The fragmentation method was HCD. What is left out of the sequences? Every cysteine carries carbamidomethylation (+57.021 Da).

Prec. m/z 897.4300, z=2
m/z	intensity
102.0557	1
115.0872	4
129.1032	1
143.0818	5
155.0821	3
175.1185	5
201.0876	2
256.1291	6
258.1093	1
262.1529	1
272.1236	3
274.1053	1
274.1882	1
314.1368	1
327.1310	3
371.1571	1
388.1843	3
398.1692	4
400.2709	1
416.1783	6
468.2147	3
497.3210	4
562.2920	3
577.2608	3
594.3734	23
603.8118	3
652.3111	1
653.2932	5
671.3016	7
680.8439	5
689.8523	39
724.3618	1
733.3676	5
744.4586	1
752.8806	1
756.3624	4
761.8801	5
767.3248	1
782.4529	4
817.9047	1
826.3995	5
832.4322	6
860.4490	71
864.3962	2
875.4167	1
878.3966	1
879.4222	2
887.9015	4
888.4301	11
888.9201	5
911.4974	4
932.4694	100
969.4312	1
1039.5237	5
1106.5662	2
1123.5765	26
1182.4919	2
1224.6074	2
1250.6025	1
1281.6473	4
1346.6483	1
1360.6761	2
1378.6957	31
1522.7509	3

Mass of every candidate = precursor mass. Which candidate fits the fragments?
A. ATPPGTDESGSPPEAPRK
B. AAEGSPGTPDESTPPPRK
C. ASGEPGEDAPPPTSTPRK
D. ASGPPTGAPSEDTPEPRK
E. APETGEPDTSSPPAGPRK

Pick B, AAEGSPGTPDESTPPPRK. Matched fragment ions of the b and y series: 1 for A, 18 for B, 1 for C, 1 for D and 1 for E.

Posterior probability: 90%
What each peak is:
- 102.0557: imm E
- 115.0872: a2
- 129.1032: y1-H2O
- 143.0818: b2
- 155.0821: int. PG
- 201.0876: int. AE
- 256.1291: int. PGT
- 258.1093: int. AEG
- 272.1236: b3
- 274.1053: int. EGS
- 314.1368: int. TPD
- 371.1571: int. EGSP
- 388.1843: a5
- 398.1692: b5-H2O
- 400.2709: y3
- 416.1783: b5
- 497.3210: y4
- 562.2920: y10++
- 594.3734: y5
- 603.8118: y11-H2O++
- 653.2932: b8-H2O
- 671.3016: b8
- 680.8439: y13-H2O++
- 689.8523: y13++
- 724.3618: y14-H2O++
- 733.3676: y14++
- 752.8806: y15-H2O++
- 761.8801: y15++
- 782.4529: y7
- 826.3995: y16++
- 888.4301: precursor-H2O++
- 888.9201: precursor-NH3++
- 911.4974: y8
- 1123.5765: y10
- 1182.4919: b13-H2O
- 1281.6473: y12
- 1360.6761: y13-H2O
- 1378.6957: y13
- 1522.7509: y15